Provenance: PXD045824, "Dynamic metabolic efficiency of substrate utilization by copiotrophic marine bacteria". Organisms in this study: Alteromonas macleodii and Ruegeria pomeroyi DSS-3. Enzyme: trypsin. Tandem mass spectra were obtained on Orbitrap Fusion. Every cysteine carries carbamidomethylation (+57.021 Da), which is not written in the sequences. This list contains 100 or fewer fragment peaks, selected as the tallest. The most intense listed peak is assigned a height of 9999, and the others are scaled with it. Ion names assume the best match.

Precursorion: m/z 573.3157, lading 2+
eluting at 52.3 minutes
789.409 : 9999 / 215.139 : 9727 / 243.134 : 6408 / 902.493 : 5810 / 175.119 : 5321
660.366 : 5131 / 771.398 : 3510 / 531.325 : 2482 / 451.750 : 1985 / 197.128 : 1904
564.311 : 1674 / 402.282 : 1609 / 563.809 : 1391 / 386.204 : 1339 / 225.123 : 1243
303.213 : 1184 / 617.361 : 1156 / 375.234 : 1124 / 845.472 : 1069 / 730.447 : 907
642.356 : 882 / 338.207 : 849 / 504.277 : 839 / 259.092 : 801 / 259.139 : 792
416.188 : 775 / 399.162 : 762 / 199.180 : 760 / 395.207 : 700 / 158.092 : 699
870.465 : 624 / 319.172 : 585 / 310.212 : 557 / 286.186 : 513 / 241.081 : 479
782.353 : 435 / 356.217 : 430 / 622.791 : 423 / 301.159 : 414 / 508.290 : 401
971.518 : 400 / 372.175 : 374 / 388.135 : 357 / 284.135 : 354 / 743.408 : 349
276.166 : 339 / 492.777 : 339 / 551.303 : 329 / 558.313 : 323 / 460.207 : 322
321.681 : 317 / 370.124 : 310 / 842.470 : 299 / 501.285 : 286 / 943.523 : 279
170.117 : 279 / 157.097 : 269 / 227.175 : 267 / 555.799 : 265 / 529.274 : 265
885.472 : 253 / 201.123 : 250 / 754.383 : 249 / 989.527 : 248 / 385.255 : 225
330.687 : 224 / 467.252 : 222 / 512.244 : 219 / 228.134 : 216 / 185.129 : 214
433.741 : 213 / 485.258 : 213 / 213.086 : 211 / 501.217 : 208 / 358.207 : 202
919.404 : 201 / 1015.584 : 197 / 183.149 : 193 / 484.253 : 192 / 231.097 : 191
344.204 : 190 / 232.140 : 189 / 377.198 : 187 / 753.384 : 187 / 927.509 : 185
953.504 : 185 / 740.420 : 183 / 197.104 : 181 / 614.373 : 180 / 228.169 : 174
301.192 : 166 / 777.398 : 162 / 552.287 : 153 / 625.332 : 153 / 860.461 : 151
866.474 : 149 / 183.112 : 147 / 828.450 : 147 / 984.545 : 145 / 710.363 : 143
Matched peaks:
y1 +R: 175.119
y2 +T: 276.166
y3 +V: 375.234
y4 +E: 504.277
y5 +I: 617.361
y6 +I: 730.447
y7 +D: 845.472
y8^2+ +R: 501.285
b3 +SGR: 301.159
b4 +D: 416.188
b5 +I: 529.274
b6 +I: 642.356
b6^2+: 321.681
b7 +E: 771.398
b7^2+: 386.204
b8 +V: 870.465
b9 +T: 971.518
y1-NH3: 158.092
y2-NH3: 259.139
y3-NH3: 358.207
y7-NH3: 828.450
y8-NH3: 984.545
y8-NH3^2+: 492.777
b3-NH3: 284.135
b4-NH3: 399.162
b5-NH3: 512.244
b6-NH3: 625.332
b7-H2O: 753.384
b7-H2O^2+: 377.198
b9-H2O: 953.504
a7: 743.408
a8: 842.470
a9: 943.523
precursor-H2O^2+: 564.311
Top candidate: SGRDIIEVTR
Conf.: 99%
Molecular formula: C47H84N16O17 | Theoretical neutral mass: 1144.6200 Da | Explained intensity: 29% | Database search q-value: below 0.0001 | Measured neutral mass: 1144.617 Da | Residues the ladder does not order: S1-G2
Likely co-fragmented peptide: ELIEEEVKR/2 at m/z 572.81, with b2 243.134, y2 303.213, b3 356.217, y3 402.282, b4 485.258, y4 531.325, y5 660.366, y6 789.409, y7 902.493